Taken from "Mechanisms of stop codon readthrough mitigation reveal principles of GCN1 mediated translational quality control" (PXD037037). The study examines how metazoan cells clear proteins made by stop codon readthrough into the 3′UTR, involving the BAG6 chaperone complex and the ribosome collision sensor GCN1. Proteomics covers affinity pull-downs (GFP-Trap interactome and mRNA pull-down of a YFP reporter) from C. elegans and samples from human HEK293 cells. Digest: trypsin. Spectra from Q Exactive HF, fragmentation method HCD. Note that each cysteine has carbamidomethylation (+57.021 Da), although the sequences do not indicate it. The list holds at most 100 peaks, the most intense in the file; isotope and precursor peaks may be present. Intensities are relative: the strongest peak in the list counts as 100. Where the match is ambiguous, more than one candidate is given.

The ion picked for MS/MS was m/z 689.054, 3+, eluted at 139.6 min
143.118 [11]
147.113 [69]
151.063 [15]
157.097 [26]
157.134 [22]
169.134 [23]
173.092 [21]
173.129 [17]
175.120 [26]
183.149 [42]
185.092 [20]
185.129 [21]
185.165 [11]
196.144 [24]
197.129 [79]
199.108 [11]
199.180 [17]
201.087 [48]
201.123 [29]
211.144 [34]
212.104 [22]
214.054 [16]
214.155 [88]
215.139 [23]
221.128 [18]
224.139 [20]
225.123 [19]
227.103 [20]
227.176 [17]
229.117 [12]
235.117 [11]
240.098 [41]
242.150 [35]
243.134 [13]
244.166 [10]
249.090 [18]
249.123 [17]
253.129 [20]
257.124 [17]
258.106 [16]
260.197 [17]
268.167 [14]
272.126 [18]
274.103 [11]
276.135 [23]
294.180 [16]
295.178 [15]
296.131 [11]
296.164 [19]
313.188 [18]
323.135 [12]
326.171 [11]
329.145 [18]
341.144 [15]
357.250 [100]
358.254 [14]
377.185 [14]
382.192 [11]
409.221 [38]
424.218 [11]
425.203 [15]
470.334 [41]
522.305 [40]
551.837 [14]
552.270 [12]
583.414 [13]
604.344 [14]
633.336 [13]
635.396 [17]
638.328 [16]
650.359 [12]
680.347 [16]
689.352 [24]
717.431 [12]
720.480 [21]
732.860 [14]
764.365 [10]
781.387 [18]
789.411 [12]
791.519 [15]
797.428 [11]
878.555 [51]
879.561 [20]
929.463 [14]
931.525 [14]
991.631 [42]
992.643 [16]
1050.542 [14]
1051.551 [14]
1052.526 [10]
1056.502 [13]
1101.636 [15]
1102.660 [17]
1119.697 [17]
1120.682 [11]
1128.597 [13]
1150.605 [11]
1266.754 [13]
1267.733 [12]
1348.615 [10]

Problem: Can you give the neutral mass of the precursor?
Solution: Mass (neutral) 2064.140 Da, computed as (m/z − 1.00728) × 3.

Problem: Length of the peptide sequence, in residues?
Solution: The peptide has 18 residues.

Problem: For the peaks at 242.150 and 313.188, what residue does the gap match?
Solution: gap=71.038; residue=alanine (A); residue mass=71.037

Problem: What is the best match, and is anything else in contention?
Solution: QLAEQQTFQISAHILPIK
Est. probability: 0.99

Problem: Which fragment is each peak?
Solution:
mz,ion
147.113,y1
214.155,a2
224.139,b2-H2O
225.123,b2-NH3
242.150,b2
260.197,y2
295.178,b3-H2O
296.164,b3-NH3
313.188,b3
329.145,internal AEQ
357.250,y3
358.254,y3 isotope
377.185,internal QTF
409.221,internal ISAH
424.218,b4-H2O
425.203,b4-NH3
470.334,y4
551.837,y10-NH3^2
552.270,b5-H2O
583.414,y5
720.480,y6
732.860,b13-H2O^2
781.387,b7-H2O
789.411,b14-H2O^2
791.519,y7
878.555,y8
879.561,y8 isotope
991.631,y9
992.643,y9 isotope
1056.502,b9-H2O
1102.660,y10-NH3
1119.697,y10
1266.754,y11

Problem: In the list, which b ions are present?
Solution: b2 and b3.

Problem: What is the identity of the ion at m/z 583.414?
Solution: The signal at m/z 583.414 is annotated y5: the last 5 residues (ILPIK), charge 1+.